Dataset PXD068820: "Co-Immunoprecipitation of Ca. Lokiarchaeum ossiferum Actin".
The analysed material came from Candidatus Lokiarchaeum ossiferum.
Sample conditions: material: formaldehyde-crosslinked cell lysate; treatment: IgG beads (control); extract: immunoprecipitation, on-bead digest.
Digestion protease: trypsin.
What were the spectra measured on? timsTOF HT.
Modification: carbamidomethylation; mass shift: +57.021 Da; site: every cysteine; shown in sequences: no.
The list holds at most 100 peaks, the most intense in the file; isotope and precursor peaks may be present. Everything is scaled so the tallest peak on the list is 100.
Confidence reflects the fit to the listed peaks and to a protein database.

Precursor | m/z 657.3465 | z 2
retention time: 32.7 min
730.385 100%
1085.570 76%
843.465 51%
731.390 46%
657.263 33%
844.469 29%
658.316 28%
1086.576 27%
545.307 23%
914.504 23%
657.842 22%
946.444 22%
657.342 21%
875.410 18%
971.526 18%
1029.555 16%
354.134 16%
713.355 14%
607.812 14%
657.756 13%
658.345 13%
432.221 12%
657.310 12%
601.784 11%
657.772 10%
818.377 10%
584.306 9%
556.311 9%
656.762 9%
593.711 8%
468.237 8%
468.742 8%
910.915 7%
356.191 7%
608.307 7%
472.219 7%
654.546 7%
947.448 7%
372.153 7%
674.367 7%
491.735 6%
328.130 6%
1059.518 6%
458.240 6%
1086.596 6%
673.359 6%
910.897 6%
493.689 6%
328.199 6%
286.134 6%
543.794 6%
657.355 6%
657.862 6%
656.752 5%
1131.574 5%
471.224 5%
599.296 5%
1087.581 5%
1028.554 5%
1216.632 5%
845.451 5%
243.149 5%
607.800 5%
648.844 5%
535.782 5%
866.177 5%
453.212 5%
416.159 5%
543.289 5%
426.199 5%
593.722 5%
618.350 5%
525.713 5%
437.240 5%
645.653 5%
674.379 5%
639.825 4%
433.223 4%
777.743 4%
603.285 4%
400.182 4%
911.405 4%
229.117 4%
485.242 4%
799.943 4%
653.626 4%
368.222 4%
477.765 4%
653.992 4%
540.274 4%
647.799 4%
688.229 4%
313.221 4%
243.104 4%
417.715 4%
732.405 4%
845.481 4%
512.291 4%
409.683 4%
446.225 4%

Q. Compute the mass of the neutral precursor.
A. Neutral mass = 2 × (m/z − 1.00728) = 1312.678 Da.

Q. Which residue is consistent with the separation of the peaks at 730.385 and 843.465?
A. The difference is 113.080, which corresponds to leucine or isoleucine (L/I), residue mass 113.084.

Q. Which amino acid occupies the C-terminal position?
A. Arginine, written R.

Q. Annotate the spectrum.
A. 229.117 is b2; 400.182 is b5; 432.221 is y4; 433.223 is y4 isotope; 453.212 is b6-H2O; 471.224 is b6; 543.289 is y12++; 543.794 is y12++ isotope; 545.307 is y5; 556.311 is a7; 584.306 is b7; 599.296 is y13-NH3++; 607.812 is y13++; 657.342 is precursor++; 673.359 is y6; 713.355 is y7-NH3; 730.385 is y7; 731.390 is y7 isotope; 843.465 is y8; 844.469 is y8 isotope; 914.504 is y9; 971.526 is y10; 1028.554 is y11; 1085.570 is y12; 1086.576 is y12 isotope; 1087.581 is y12 2nd isotope

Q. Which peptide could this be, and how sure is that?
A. VEGGGALGQIDAAR
Confidence in the match: secure, 99%
Other candidates: none in contention